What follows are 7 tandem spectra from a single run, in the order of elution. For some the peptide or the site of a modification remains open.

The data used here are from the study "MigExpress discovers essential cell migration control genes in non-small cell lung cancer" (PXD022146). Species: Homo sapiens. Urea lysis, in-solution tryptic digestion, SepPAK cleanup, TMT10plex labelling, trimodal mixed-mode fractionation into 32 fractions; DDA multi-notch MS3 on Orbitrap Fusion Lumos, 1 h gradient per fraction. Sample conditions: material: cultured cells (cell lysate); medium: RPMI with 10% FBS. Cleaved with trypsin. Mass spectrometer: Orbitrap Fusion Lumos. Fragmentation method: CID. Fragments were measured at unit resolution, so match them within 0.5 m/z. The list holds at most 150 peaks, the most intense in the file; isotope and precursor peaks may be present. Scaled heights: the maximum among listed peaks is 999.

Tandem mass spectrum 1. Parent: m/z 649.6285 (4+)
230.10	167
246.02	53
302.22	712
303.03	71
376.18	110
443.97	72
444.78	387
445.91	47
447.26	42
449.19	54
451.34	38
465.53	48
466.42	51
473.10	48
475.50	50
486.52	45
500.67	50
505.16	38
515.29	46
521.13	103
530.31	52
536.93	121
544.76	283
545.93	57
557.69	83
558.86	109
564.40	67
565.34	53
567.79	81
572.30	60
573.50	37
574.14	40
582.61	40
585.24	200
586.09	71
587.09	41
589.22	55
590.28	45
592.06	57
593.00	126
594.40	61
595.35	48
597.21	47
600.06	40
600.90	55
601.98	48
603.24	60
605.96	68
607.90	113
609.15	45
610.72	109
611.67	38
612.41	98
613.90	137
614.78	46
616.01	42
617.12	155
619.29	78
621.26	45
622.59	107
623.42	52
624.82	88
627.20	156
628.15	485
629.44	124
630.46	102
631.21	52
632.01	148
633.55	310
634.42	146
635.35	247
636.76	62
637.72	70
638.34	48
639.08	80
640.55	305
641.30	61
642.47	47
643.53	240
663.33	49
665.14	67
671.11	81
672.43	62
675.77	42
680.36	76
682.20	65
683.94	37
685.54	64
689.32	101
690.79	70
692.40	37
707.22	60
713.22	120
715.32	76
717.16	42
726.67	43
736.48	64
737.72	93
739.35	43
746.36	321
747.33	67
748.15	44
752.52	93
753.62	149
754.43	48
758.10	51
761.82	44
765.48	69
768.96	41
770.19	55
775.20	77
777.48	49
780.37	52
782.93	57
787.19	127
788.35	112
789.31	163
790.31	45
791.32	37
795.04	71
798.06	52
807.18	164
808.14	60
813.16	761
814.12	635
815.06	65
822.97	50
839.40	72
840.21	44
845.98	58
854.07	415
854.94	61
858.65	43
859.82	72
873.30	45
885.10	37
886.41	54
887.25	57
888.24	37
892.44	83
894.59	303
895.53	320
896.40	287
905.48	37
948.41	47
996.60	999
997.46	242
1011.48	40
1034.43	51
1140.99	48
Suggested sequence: [TMT6plex]-EVSGIK[TMT6plex]AAYEAELGDARK[TMT6plex] selected as M+1
Conf.: 99%
Mods: a TMT 6/10/11-plex tag on the N-terminus, a TMT 6/10/11-plex tag on K6 and a TMT 6/10/11-plex tag on K18; Molecular formula: C106[13C]12H195N26[15N]3O35; Precursor neutral mass: 2594.485 Da (M+1 peak)
Matched peaks: 302.22: y3^2+ | 376.18: y1 | 444.78: y6^2+ | 536.93: b6^2+ | 607.90: b8^2+ | 689.32: b9^2+ | 713.22: y16^3+ | 715.32: b5 | 746.36: y17^3+ | 789.31: b11^2+ | 854.07: b12^2+ | 996.60: b15^2+

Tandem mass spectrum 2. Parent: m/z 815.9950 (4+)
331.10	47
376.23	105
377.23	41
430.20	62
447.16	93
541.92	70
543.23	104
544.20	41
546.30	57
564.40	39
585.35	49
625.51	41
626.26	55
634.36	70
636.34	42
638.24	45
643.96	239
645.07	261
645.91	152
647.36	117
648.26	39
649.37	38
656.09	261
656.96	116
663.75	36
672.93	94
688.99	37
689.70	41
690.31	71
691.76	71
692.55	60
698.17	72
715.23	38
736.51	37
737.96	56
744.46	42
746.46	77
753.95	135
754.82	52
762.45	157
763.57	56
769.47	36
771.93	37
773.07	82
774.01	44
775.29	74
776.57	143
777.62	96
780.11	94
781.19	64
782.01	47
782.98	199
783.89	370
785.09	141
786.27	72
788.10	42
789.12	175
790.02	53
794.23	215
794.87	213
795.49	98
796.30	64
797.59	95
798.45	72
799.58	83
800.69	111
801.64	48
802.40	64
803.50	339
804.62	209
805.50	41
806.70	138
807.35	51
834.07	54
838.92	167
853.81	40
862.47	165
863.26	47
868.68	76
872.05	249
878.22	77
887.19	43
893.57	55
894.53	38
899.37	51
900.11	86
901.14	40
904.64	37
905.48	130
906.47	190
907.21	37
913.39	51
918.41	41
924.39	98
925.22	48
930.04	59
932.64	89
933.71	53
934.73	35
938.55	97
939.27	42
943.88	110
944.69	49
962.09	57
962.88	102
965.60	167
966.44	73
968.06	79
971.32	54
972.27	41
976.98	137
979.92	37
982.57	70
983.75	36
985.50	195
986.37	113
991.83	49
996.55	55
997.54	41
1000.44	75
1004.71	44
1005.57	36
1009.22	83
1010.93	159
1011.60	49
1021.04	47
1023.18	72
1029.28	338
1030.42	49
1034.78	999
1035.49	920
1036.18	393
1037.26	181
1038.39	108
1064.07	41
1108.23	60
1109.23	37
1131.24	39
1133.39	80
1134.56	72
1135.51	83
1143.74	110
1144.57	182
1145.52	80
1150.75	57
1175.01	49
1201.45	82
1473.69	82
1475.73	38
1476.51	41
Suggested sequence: [TMT6plex]-TVIIEQSWGSPK[TMT6plex]VTK[TMT6plex]DGVTVAK[TMT6plex] selected as M+1
Conf.: 99%
Mods: a TMT 6/10/11-plex tag on the N-terminus, a TMT 6/10/11-plex tag on K12, a TMT 6/10/11-plex tag on K15 and a TMT 6/10/11-plex tag on K22; Molecular formula: C137[13C]16H255N31[15N]4O41; Precursor neutral mass: 3259.951 Da (M+1 peak)
Matched peaks: 331.10: b1 | 376.23: y1 | 447.16: y2 | 543.23: b3 | 544.20: b3 isotope | 546.30: y3 | 647.36: y4 | 648.26: y4 isotope | 746.46: y5 | 803.50: y6 | 804.62: y6 isotope | 872.05: b18^3+ | 965.60: y12^2+ | 1009.22: y13^2+

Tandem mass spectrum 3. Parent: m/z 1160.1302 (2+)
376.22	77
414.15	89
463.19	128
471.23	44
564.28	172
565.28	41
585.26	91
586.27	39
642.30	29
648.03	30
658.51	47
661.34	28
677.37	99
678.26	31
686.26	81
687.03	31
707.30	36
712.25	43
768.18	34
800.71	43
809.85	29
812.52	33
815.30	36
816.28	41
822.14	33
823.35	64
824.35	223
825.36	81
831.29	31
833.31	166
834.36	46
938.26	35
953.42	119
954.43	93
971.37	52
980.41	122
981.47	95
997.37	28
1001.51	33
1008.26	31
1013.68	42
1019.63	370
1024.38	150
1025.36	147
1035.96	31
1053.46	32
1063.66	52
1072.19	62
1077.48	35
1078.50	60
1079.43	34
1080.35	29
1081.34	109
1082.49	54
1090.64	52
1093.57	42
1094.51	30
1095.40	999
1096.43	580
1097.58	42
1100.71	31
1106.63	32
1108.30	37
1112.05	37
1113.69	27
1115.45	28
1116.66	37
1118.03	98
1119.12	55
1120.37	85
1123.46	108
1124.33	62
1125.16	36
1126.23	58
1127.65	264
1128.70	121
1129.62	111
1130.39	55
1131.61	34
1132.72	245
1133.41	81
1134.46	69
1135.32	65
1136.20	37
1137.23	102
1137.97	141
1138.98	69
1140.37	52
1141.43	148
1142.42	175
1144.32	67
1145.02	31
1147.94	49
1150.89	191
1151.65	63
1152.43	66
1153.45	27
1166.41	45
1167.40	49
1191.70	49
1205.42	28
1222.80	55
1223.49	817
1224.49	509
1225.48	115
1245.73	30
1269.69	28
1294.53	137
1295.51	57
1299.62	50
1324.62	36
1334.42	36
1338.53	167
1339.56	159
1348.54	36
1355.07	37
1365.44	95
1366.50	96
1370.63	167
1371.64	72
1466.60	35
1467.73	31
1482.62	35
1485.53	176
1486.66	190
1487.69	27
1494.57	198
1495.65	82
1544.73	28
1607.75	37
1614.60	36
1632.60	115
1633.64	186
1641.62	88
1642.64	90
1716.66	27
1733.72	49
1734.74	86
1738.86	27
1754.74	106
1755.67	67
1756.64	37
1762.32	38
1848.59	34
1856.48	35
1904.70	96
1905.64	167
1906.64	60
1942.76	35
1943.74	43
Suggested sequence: [TMT6plex]-AIGNTFFDAGAAEFLTSK[TMT6plex] selected as M+1
Conf.: 75%
Alternatives: [TMT6plex]-AIGN[Deamidated]TFFDAGAAEFLTSK[TMT6plex] [25%]
A deamidated peptide is hard to tell from a heavier isotope of the unmodified one.
Precursor neutral mass: 2318.246 Da (M+1 peak)
Matched peaks (first sequence): 376.22: y1 | 414.15: b2 | 463.19: y2 | 471.23: b3 | 564.28: y3 | 565.28: y3 isotope | 585.26: b4 | 586.27: b4 isotope | 677.37: y4 | 678.26: y4 isotope | 686.26: b5 | 815.30: b6-18 | 816.28: b6-17 | 824.35: y5 | 825.36: y5 isotope | 833.31: b6 | 834.36: b6 isotope | 953.42: y6 | 954.43: y6 isotope | 980.41: b7 | 981.47: b7 isotope | 1024.38: y7 | 1095.40: b8 or y8 | 1152.43: y9 | 1153.45: y9 isotope | 1166.41: b9 | 1223.49: y10 | 1224.49: y10 isotope | 1294.53: b11 | 1295.51: b11 isotope | 1338.53: y11 | 1339.56: y11 isotope | 1348.54: b12-17 | 1365.44: b12 | 1366.50: b12 isotope | 1466.60: a13 | 1485.53: y12 | 1486.66: y12 isotope | 1494.57: b13 | 1495.65: b13 isotope | 1614.60: y13-18 | 1632.60: y13 | 1641.62: b14 | 1642.64: b14 isotope | 1716.66: y14-17 | 1733.72: y14 | 1754.74: b15 | 1755.67: b15 isotope | 1904.70: y16 | 1942.76: b17 | 1943.74: b17 isotope

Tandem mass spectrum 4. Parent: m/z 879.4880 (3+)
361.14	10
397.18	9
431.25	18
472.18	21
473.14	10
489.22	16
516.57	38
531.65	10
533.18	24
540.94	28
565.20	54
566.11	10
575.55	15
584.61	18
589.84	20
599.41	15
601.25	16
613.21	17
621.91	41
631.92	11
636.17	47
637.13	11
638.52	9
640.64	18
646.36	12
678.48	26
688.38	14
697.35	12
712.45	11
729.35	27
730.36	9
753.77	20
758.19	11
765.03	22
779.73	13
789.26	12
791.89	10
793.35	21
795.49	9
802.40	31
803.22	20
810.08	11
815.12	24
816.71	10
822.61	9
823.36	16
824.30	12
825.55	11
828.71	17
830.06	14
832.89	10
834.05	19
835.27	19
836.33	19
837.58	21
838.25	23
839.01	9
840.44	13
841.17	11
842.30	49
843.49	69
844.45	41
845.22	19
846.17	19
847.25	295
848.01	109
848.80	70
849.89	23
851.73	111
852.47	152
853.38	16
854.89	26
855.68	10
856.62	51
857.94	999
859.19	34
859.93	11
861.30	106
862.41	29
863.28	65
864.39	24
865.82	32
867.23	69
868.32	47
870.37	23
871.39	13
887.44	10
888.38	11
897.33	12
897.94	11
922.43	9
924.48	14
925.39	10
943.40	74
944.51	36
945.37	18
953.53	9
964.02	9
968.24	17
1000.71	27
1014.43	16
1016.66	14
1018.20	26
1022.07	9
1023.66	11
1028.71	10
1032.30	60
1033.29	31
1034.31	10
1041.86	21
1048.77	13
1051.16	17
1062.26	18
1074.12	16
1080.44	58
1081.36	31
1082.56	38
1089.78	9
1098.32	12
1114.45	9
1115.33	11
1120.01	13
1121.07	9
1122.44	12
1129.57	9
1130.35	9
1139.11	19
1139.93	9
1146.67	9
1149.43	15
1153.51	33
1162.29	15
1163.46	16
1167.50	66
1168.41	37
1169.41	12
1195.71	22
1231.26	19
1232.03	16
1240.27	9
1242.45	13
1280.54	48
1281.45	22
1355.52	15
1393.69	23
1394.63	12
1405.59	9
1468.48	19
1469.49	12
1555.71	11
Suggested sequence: [TMT6plex]-MQM[Oxidation]PQGNPLLLSHTLQELLAR selected as M+1
Conf.: 90%
Alternatives: [TMT6plex]-M[Oxidation]QMPQGNPLLLSHTLQELLAR selected as M+1 [10%]
The doubt is over which residue is modified.
Mods: a TMT 6/10/11-plex tag on the N-terminus and oxidation on M3; Molecular formula: C112[13C]4H196N31[15N]O33S2; Precursor neutral mass: 2635.442 Da (M+1 peak)
Matched peaks (first sequence): 636.17: b3 | 637.13: b3 isotope | 729.35: y6 | 730.36: y6 isotope | 753.77: y13^2+ | 793.35: y14-18^2+ | 802.40: y14^2+ | 842.30: y7 | 847.25: b13^2+ | 861.30: b5 | 862.41: b5 isotope | 943.40: y8 | 944.51: y8 isotope | 1032.30: b7 | 1033.29: b7 isotope | 1080.44: y9 | 1081.36: y9 isotope | 1082.56: b17^2+ | 1167.50: y10 | 1168.41: y10 isotope | 1195.71: b19^2+ | 1280.54: y11 | 1281.45: y11 isotope | 1393.69: y12 | 1394.63: y12 isotope

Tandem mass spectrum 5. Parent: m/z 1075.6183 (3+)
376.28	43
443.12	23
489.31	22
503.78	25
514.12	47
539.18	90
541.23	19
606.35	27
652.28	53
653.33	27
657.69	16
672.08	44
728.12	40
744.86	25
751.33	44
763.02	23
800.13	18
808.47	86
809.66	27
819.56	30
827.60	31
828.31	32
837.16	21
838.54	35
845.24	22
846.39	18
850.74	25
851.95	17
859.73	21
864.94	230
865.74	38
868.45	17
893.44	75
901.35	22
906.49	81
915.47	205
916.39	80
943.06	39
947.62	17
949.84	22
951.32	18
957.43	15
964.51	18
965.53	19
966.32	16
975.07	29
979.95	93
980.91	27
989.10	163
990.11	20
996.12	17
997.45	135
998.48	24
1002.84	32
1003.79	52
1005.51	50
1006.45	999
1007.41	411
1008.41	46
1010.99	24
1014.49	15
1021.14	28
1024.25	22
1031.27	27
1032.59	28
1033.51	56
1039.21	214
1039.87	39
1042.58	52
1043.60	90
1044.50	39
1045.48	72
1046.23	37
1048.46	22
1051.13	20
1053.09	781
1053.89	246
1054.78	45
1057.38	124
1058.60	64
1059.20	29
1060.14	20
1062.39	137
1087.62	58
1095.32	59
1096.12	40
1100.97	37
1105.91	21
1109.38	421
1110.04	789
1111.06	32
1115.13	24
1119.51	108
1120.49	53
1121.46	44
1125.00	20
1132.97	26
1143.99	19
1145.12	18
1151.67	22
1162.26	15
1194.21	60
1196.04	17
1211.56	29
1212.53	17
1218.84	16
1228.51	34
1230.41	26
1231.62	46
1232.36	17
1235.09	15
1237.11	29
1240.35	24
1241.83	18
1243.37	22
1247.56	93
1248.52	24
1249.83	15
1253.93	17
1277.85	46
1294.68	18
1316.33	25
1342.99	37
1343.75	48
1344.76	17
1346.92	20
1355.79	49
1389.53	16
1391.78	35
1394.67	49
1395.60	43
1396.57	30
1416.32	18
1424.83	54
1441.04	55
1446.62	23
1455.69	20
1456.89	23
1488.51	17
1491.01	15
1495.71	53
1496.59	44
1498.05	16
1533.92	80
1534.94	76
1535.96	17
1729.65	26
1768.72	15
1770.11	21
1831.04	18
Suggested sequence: [TMT6plex]-NVAPNK[TMT6plex]EMLC[Carbamidomethyl]ITFQIPASVLYK[TMT6plex] selected as M+1
Conf.: 99%
Mods: a TMT 6/10/11-plex tag on the N-terminus, a TMT 6/10/11-plex tag on K6, carbamidomethylation on C10 and a TMT 6/10/11-plex tag on K22; Molecular formula: C139[13C]12H246N31[15N]3O38S2; Precursor neutral mass: 3223.833 Da (M+1 peak)
Matched peaks: 443.12: b2 | 514.12: b3 | 539.18: y2 | 652.28: y3 | 653.33: y3 isotope | 751.33: y4 | 808.47: b10^2+ | 864.94: b11^2+ | 906.49: b12-18^2+ | 915.47: b12^2+ | 979.95: b13-18^2+ | 989.10: b13^2+ | 1006.45: y7 | 1007.41: y7 isotope | 1053.09: b14^2+ | 1062.39: y16-18^2+ | 1110.04: b15^2+ | 1119.51: y8 | 1120.49: y8 isotope | 1211.56: b7 | 1212.53: b7 isotope | 1237.11: b18^2+ | 1247.56: y9 | 1248.52: y9 isotope | 1355.79: y19^2+ | 1394.67: y10 | 1395.60: y10 isotope | 1424.83: b21^2+ | 1495.71: y11 | 1496.59: y11 isotope

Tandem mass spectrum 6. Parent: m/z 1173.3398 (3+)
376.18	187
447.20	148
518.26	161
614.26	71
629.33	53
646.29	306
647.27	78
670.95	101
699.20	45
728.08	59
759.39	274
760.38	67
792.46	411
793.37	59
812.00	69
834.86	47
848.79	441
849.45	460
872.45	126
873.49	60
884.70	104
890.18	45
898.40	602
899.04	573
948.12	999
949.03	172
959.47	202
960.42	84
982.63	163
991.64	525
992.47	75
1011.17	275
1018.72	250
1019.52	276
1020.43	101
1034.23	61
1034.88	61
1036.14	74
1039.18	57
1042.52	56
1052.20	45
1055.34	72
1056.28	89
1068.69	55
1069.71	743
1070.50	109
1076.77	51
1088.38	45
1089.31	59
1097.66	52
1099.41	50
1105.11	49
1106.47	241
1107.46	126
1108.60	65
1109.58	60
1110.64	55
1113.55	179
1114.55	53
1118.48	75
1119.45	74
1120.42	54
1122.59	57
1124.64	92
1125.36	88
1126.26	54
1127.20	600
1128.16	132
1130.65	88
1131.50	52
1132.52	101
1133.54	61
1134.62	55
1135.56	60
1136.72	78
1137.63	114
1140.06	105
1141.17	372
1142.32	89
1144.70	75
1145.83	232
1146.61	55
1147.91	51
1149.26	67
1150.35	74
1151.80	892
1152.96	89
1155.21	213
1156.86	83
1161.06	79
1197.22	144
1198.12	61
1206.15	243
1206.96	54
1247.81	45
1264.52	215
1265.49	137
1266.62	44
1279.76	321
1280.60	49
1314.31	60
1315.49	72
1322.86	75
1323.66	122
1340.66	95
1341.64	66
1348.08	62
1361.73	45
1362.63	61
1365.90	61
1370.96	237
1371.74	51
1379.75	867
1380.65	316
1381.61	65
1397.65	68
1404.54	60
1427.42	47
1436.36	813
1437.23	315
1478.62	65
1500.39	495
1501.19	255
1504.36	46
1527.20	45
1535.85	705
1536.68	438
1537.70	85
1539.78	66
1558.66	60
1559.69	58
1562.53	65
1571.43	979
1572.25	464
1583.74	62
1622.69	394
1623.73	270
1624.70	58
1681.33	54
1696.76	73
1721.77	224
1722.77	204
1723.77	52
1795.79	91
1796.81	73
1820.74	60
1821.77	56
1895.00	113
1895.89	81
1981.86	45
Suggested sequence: [TMT6plex]-VK[TMT6plex]AEVQNLGGELVVSGVDSAM[Oxidation]SLIQAAK[TMT6plex] selected as M+1
Conf.: 99%
Mods: a TMT 6/10/11-plex tag on the N-terminus, a TMT 6/10/11-plex tag on K2, oxidation on M21 and a TMT 6/10/11-plex tag on K28; Molecular formula: C145[13C]12H269N36[15N]3O48S; Precursor neutral mass: 3516.998 Da (M+1 peak)
Matched peaks: 376.18: y1 | 447.20: y2 | 518.26: y3 | 629.33: y4-17 | 646.29: y4 | 647.27: y4 isotope | 670.95: b8^2+ | 759.39: y5 | 760.38: y5 isotope | 792.46: b11^2+ | 812.00: y14^2+ | 849.45: b12^2+ | 872.45: y6 | 873.49: y6 isotope | 898.40: b13^2+ | 948.12: b14^2+ | 959.47: y7 | 960.42: y7 isotope | 982.63: b15-18^2+ | 991.64: b15^2+ | 1011.17: b16-18^2+ | 1069.71: b17^2+ | 1106.47: y8 | 1107.46: y8 isotope | 1113.55: b6 | 1114.55: b6 isotope | 1127.20: b18^2+ | 1145.83: y21^2+ | 1197.22: b20-18^2+ | 1206.15: b20^2+ | 1264.52: y10 | 1265.49: y10 isotope | 1279.76: b21^2+ | 1323.66: b8-17 or b22^2+ | 1340.66: b8 | 1341.64: b8 isotope | 1361.73: y11-18 | 1362.63: y11-17 | 1370.96: b23-18^2+ | 1379.75: y11 or b23^2+ | 1436.36: b24^2+ | 1478.62: y12 | 1500.39: b25^2+ | 1535.85: y13 or b26^2+ | 1571.43: b27^2+ | 1583.74: b11 | 1622.69: y14 | 1623.73: y14 isotope | 1721.77: y15 | 1722.77: y15 isotope | 1795.79: b13 | 1796.81: b13 isotope | 1895.00: b14 | 1895.89: b14 isotope

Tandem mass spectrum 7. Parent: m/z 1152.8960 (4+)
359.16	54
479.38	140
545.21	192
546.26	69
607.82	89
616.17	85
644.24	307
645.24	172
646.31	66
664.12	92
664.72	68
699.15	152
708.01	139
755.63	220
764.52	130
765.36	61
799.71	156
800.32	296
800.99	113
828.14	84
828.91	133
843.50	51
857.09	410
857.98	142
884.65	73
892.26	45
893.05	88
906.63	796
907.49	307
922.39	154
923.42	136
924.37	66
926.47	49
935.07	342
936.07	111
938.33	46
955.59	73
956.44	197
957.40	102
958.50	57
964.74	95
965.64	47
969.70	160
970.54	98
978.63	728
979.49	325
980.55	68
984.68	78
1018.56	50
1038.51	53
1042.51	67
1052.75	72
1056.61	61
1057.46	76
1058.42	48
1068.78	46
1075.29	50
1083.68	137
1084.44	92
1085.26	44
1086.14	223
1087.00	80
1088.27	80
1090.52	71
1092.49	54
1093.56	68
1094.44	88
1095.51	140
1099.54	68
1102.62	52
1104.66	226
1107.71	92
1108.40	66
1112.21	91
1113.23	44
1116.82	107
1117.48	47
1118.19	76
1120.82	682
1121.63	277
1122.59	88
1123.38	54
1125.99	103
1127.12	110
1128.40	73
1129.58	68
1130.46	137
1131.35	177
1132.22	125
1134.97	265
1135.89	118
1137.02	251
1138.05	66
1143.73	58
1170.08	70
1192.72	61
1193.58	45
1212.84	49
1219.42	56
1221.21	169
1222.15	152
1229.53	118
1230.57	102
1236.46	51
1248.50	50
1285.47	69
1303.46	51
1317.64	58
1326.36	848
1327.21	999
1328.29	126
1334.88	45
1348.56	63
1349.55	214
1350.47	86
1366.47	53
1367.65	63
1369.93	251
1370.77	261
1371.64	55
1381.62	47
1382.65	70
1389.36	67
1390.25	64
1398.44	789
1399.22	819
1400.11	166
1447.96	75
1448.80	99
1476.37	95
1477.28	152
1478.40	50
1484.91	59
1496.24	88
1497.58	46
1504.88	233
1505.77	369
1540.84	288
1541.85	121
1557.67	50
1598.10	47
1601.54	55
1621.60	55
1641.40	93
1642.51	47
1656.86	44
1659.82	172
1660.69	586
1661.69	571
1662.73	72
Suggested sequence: [TMT6plex]-K[TMT6plex]GPTDSLGISIAGGVGSPLGDVPIFIAMMHPTGVAAQTQK[TMT6plex] selected as M+2
Conf.: 85%
Mods: a TMT 6/10/11-plex tag on the N-terminus, a TMT 6/10/11-plex tag on K1 and a TMT 6/10/11-plex tag on K40; Molecular formula: C197[13C]12H344N49[15N]3O59S2; Precursor neutral mass: 4607.555 Da (M+2 peak)
Matched peaks: 479.38: b5^2+ | 607.82: b8^2+ | 644.24: b2 | 645.24: b2 isotope | 708.01: b10^2+ | 764.52: b11^2+ | 800.32: b12^2+ | 857.09: b14^2+ | 906.63: b15^2+ | 935.07: b16^2+ | 978.63: b17^2+ | 1083.68: b19^2+ | 1112.21: b20^2+ | 1219.42: b22^2+ | 1221.21: y21^2+ | 1229.53: y10 | 1230.57: y10 isotope | 1326.36: y23^2+ | 1369.93: y24^2+ | 1398.44: y25^2+ | 1447.96: y26^2+ | 1476.37: y27^2+ | 1504.88: y28^2+